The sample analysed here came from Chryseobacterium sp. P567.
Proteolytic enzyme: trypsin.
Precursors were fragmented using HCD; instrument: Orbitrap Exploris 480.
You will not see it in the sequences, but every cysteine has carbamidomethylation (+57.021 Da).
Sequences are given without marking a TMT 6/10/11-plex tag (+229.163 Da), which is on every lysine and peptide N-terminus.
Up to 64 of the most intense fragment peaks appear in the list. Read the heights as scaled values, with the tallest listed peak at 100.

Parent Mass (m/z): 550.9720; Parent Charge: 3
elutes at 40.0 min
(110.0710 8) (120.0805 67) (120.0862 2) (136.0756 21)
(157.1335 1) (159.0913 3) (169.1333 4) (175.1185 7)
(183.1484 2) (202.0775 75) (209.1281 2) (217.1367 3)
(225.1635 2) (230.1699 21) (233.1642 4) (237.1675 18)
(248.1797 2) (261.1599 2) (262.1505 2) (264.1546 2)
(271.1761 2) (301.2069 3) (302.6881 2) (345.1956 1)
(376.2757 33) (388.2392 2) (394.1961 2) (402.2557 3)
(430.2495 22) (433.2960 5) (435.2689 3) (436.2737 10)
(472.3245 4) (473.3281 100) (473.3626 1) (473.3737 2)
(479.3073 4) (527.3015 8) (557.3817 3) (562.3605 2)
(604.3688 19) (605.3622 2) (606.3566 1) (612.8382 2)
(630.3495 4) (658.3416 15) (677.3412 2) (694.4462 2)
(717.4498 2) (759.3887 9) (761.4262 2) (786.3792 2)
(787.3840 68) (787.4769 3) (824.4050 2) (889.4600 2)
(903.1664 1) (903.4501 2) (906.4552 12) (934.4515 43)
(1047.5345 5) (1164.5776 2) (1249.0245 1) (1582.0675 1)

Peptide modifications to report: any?
No, nothing to report.

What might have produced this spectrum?
1) AEPMEFIMPK (99%)

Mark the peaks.
376.28 = y1+; 473.33 = y2+; 237.17 = y2++; 604.37 = y3+; 302.69 = y3++; 717.45 = y4+; 301.21 = b1+; 430.25 = b2+; 527.30 = b3+; 658.34 = b4+; 787.38 = b5+; 934.45 = b6+; 1047.53 = b7+; 402.26 = a2+; 630.35 = a4+; 759.39 = a5+; 906.46 = a6+; 233.16 = int FI-CO; 261.16 = int FI; 120.08 = Imm-F; 230.17 = tag ion

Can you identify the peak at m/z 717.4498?
The ion y4+ accounts for m/z 717.4498: the last 4 residues (IMPK), charge 1+.

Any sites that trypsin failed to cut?
None were missed.